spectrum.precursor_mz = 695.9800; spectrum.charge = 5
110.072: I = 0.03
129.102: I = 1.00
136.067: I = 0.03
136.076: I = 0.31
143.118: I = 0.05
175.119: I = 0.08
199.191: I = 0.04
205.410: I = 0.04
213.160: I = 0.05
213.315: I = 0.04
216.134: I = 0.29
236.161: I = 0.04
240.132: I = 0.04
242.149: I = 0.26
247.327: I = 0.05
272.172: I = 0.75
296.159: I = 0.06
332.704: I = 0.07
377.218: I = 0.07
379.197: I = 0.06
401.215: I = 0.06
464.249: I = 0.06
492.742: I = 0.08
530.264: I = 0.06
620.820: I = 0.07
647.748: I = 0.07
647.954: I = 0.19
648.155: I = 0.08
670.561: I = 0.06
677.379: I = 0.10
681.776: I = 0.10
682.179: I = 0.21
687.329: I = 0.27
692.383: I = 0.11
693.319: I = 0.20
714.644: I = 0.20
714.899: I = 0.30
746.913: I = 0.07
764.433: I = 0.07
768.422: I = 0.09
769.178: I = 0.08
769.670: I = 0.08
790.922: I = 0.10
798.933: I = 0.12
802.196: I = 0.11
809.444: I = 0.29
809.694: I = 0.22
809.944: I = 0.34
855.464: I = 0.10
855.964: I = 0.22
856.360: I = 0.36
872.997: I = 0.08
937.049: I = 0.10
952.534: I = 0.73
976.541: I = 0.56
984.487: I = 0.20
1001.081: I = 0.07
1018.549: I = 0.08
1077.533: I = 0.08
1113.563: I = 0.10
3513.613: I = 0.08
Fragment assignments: y2+ at 272.172, imm Y at 136.076, b3+ at 242.149, y7+ at 984.487, y5+ at 693.319, y26^5 M+1 at 647.954, prec-H2O^5 at 692.383, y13++ at 855.464, y10++ at 677.379, y28^5 at 681.776, y26^5 M+2 at 648.155, y1+ at 175.119, y7++ at 492.742, y26^5 at 647.748, y3+ at 401.215, b8-NH3++ at 379.197
Assignment: AGIYSKPGGYRLFVQ[+0.9840]KLQDLKKKYYEEPR
Match probability: 70%
Not ruled out: AGIYSKPGGYRLFVQKLQDLKKKYYEEPR isolated at M+1, probability 15%; AGIYSKPGGYRLFVQKLQ[+0.9840]DLKKKYYEEPR, probability 5%
Protein's organism: Homo sapiens

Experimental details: Taxonomy: Homo sapiens. Digestion: trypsin. Acquired with HCD fragmentation.